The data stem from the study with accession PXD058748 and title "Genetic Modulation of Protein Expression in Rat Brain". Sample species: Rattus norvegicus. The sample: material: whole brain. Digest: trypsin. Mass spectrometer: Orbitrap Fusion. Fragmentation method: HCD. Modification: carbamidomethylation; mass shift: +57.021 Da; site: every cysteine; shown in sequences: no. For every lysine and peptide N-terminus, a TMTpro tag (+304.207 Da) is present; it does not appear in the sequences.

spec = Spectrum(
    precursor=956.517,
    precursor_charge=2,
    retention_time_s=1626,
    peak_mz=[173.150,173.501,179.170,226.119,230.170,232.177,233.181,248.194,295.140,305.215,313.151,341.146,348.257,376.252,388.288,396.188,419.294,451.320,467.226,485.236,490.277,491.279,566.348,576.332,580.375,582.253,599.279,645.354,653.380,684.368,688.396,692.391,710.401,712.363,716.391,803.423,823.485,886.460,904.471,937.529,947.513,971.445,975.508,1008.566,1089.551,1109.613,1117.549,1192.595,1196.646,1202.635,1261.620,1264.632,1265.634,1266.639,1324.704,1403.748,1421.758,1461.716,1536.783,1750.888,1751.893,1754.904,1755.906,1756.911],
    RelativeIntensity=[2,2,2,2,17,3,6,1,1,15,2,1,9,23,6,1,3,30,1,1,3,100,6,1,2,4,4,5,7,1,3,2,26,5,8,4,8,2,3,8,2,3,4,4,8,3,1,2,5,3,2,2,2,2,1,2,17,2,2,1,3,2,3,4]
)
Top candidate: ADPGASTANIGSDK
Estimated confidence: high, 99%
Mods: only the fixed ones
Formula: C68[13C]14H136N18[15N]4O29
Calculated monoisotopic mass: 1911.0195 Da
Explained intensity: 77%
Bond coverage: 13 of 13
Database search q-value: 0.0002
Protein: Coiled-coil domain-containing protein 43 (Ccdc43, Q5BK07)
Position in protein: 147-160
Species: Rattus norvegicus
Residues the ladder does not order: none
Ions assigned: int(PGA) = 226.119, intact tag = 305.215, int(PGAS) = 313.151, int(DPGA) = 341.146, a(1) = 348.257, b(1) = 376.252, y(1) = 451.320, int(PGASTA) = 485.236, b(2) = 491.279, y(2) = 566.348, b(4) = 645.354, y(3) = 653.380, a(5) = 688.396, y(4)-18 = 692.391, y(4) = 710.401, b(5) = 716.391, b(6) = 803.423, y(5) = 823.485, b(7)-18 = 886.460, b(7) = 904.471, y(6) = 937.529, precursor-18^2+ = 947.513, b(8) = 975.508, y(7) = 1008.566, b(9) = 1089.551, y(8) = 1109.613, y(9) = 1196.646, b(10) = 1202.635, y(11) = 1324.704, y(12)-18 = 1403.748, y(12) = 1421.758, b(13) = 1461.716, y(13) = 1536.783